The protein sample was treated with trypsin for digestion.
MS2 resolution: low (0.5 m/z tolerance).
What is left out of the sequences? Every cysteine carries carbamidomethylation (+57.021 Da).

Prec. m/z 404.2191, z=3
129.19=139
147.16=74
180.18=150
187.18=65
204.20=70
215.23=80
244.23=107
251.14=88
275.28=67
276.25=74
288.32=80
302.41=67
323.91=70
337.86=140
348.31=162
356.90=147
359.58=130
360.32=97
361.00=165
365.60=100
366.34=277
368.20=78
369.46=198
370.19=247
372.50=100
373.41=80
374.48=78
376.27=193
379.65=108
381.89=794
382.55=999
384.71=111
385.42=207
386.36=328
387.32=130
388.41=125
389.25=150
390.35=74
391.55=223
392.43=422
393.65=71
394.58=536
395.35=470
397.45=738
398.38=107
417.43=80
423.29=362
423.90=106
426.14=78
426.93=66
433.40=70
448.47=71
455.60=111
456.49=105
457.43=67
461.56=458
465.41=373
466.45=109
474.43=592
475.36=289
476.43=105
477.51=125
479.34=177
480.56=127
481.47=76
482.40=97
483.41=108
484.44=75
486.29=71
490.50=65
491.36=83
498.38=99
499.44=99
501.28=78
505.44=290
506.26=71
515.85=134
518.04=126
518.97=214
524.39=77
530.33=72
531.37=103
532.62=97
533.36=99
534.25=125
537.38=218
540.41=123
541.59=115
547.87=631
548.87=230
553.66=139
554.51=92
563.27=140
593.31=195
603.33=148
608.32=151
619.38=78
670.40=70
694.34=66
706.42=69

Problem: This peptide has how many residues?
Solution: Its length is 10 residues.

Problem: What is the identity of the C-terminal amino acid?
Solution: K, lysine.

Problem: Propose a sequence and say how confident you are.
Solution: HLDIEKDNVK (very high, 99%)

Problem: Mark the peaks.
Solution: 147.16 [y1+], 251.14 [b2+], 302.41 [y5++], 360.32 [y3+], 366.34 [b3+], 423.29 [y7++], 474.43 [b8-H2O++], 479.34 [b4+], 483.41 [b8++], 537.38 [y9++], 603.33 [y5+], 608.32 [b5+]